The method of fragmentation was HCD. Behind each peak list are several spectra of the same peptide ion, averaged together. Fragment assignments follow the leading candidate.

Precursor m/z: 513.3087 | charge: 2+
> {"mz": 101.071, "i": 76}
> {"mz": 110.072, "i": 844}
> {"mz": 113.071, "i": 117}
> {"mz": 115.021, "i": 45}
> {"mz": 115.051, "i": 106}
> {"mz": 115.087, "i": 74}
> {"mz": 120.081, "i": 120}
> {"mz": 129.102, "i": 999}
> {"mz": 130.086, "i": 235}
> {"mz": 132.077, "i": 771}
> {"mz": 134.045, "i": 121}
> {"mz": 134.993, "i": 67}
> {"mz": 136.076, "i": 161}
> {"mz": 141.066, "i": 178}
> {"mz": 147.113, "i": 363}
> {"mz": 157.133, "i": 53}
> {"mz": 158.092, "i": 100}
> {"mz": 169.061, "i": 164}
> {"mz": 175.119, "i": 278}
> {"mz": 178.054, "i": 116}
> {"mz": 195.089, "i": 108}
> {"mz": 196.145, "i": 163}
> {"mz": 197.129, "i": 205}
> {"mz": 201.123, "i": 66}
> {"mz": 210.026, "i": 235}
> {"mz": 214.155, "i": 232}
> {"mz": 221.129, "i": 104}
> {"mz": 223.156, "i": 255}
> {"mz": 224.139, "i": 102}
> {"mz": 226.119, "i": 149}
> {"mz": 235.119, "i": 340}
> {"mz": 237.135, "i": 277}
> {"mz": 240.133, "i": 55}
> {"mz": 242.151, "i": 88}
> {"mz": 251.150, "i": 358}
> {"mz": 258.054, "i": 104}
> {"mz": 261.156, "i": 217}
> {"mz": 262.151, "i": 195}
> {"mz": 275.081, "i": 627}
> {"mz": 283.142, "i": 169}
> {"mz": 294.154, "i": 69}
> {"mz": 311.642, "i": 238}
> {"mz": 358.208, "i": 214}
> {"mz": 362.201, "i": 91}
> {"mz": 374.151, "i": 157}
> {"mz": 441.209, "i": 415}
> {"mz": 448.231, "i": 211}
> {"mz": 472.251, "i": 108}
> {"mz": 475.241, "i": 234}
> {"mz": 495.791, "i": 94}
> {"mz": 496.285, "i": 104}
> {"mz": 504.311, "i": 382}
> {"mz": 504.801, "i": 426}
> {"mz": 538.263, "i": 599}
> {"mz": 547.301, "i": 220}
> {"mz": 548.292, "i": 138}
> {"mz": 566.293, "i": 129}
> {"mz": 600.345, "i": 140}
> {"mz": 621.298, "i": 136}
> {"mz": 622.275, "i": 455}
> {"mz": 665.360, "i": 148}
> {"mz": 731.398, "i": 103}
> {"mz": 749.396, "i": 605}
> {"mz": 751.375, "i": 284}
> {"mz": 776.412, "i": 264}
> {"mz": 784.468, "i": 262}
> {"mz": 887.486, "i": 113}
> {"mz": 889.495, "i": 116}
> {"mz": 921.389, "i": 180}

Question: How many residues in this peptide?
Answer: 9 residues.

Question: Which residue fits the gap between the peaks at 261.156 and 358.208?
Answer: gap=97.052; residue=proline (P); residue mass=97.053

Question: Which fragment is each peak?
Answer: 147.113 [y(1) +K]; 261.156 [y(2) +N]; 358.208 [y(3) +P]; 472.251 [y(4) +N]; 600.345 [y(5) +K]; 784.468 [y(7) +AL]; 242.151 [b(2) +QL]; 129.102 [y(1)-H2O]; 130.086 [y(1)-NH3]; 224.139 [b(2)-H2O]; 101.071 [a(1)]; 214.155 [a(2)]; 504.801 [precursor-NH3²⁺]

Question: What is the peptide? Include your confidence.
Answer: QLALKNPNK
Confidence: very strong

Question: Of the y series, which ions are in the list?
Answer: y1, y2, y3, y4, y5 and y7.